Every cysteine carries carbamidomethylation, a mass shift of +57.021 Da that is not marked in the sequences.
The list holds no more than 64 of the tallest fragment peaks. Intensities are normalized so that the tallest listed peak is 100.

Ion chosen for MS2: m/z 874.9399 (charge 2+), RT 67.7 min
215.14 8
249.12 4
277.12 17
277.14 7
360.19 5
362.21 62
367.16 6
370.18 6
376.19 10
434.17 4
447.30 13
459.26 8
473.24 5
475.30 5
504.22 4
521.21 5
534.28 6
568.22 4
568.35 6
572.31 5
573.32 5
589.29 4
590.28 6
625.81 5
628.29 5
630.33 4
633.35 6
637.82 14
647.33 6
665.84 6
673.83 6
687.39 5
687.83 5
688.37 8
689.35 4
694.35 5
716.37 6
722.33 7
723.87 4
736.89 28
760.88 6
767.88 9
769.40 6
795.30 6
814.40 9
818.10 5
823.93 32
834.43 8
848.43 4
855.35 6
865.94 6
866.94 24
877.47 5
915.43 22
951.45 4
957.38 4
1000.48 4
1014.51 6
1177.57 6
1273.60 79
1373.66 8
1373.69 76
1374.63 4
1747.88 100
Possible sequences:
- Q[+0.9840]FVPVYVTENMVGHK 60%
- something unlisted 40%
Measured neutral mass: 1747.865 Da
Assignments: 1373.69 = y12; 362.21 = internal VYV; 736.89 = y13 2+; 915.43 = y8; 277.12 = b2; 376.19 = b3; 834.43 = b7; 865.94 = p-H2O 2+; 1014.51 = y9; 1177.57 = y10; 360.19 = internal PVY; 473.24 = b4; 572.31 = b5; 249.12 = a2; 689.35 = internal PVYVTE; 589.29 = y10 2+

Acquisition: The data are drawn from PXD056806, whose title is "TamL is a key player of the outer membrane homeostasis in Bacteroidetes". Source organism: Flavobacterium johnsoniae. The sample: medium: CYE medium. Protease: trypsin. Which instrument? timsTOF Pro.